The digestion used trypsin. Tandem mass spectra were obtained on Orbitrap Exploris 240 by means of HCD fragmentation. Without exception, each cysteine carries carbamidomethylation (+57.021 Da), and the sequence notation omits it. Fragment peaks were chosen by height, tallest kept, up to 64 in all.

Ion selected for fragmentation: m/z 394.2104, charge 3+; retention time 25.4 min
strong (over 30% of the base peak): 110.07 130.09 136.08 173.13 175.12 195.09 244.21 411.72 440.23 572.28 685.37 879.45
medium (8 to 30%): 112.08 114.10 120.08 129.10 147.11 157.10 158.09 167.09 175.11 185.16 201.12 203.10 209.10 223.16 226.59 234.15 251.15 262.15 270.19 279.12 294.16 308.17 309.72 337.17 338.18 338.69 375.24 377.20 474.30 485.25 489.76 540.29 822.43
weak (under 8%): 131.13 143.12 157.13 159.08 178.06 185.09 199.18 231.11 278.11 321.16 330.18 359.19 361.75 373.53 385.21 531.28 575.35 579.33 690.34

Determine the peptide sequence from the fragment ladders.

The precursor m/z of 394.2104 at charge 3+ translates to a neutral mass of 1179.609 Da.

Series: y; read from: C-terminus; start: water plus a proton (19.018):
y1 175.12: +156.10 = R
y2 338.18: +163.06 = Y
y3 485.25: +147.07 = F
y4 572.28: +87.03 = S
y5 685.37: +113.09 = L/I
y6 822.43: +137.06 = H
y7 879.45: +57.02 = G
Step from the final y ion to the whole peptide (MH+): 301.17 = an unassigned stretch

Start at 1.007 (a proton) and follow the b series from the N-terminus:
b2 203.10: +202.09 = a gap, perhaps A + M, or T + T
b? 359.19: +156.09 = a gap, perhaps R, or G + V

Joining the ladders at b 203.10 and y 879.45: 99.07 = V

Partial sequence: [gap 202.09]VGHLSFYR. Leu and Ile weigh the same, so both are written L.

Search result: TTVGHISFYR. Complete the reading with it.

TT weighs 202.095, for the gap of 202.09.
Its calculated mass is 1179.604 Da, and the precursor gives 1179.609.

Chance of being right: 99%
Explained peaks: 110.07: immonium H | 120.08: immonium F | 129.10: int. VG-CO | 136.08: immonium Y | 157.10: int. VG | 158.09: y1-NH3+ | 167.09: int. GH-CO | 173.13: int. TV-CO | 175.11: a2+ | 175.12: y1+ | 185.09: b2-H2O+ | 195.09: int. GH | 201.12: int. TV | 203.10: b2+ | 223.16: int. HI-CO | 251.15: int. HI | 294.16: int. VGH | 308.17: int. GHI | 321.16: y2-NH3+ | 338.18: y2+ | 359.19: b4+ | 411.72: y6++ | 440.23: y7++ | 485.25: y3+ | 489.76: y8++ | 531.28: y9-H2O++ | 540.29: y9++ | 572.28: y4+ | 685.37: y5+ | 822.43: y6+ | 879.45: y7+